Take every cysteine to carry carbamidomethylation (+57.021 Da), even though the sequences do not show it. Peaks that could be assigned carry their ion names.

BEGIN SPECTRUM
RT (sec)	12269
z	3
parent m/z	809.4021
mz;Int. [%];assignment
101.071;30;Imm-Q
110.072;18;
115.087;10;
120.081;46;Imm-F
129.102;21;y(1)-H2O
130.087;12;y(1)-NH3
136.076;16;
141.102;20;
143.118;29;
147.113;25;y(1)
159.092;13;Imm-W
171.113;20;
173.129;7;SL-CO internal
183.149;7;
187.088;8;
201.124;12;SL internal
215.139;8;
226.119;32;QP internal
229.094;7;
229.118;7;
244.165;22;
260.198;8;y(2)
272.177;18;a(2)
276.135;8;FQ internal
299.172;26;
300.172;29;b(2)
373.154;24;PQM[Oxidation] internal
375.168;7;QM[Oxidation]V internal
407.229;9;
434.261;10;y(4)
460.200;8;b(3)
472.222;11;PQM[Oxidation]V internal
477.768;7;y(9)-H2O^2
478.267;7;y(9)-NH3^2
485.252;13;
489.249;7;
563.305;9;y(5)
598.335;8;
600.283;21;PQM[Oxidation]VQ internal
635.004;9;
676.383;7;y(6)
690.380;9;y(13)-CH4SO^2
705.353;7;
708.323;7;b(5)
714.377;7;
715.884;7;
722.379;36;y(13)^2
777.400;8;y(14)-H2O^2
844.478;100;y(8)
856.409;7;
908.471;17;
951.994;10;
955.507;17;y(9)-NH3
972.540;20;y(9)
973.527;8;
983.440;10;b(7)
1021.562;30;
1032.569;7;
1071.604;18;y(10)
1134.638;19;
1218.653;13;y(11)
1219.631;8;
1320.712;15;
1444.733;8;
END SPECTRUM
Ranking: {"LWCTFFQPQM[Oxidation]VQPALESSLK": "almost certain"}
Monoisotopic mass: 2425.1810 Da
Intensity explained: 61%
Protein match: Aldo-keto reductase family 1 member C4 (AKR1C4, P17516)
Position in protein: 85-104
Taxon: Homo sapiens
Order taken from the database: L1-W2, T4-F5, F6-Q7, P8-Q9, P13-A14

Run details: The sample was sourced from Homo sapiens. Recorded for this sample: method: Q Exactive, LC-MS/MS. The sample was digested using trypsin. Fragmented using HCD.